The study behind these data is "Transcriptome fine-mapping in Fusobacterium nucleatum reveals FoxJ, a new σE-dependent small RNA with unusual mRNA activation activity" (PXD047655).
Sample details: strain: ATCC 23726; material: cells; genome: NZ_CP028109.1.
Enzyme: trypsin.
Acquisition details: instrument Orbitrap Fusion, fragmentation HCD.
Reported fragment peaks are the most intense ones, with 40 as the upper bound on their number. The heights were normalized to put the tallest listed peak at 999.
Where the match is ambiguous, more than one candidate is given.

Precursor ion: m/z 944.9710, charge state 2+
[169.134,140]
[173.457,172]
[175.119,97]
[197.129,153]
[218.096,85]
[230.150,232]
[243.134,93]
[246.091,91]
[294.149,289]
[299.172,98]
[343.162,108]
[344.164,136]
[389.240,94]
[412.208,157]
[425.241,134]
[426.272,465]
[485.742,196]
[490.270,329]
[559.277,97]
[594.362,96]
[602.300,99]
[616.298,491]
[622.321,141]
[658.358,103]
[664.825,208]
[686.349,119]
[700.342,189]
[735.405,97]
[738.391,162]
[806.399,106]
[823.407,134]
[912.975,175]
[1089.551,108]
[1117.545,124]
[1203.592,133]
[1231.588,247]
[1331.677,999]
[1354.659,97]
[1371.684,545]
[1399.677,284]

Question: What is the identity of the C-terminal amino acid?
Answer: Lysine, K.

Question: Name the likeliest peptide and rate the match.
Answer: RPMIGMHFFNPAPVM(ox)K
Confidence in the match: secure, 99%
Competing matches: none found

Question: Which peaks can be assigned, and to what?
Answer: 230.150 y2-64, 294.149 y2, 344.164 int(PVM(ox)), 426.272 y4-64, 485.742 b8(2+), 490.270 y4, 559.277 b9(2+), 594.362 y6-64, 602.300 y10(2+), 616.298 b10(2+), 658.358 y6, 664.825 b11(2+), 686.349 b6, 700.342 b12(2+), 823.407 b7, 912.975 parent-64(2+), 1089.551 a9, 1117.545 b9, 1203.592 y10, 1231.588 b10, 1371.684 a12, 1399.677 b12

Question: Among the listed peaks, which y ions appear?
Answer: y2, y4, y6 and y10.

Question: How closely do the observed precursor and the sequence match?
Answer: The mass error is -1.9 ppm, as the calculated m/z is 944.9728.

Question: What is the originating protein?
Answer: 3-hydroxyacyl-CoA dehydrogenase, NAD binding domain protein (hbd, D5RAC0), residues 129 to 144.

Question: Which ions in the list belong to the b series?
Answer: b6, b7, b8, b9, b10, b11 and b12.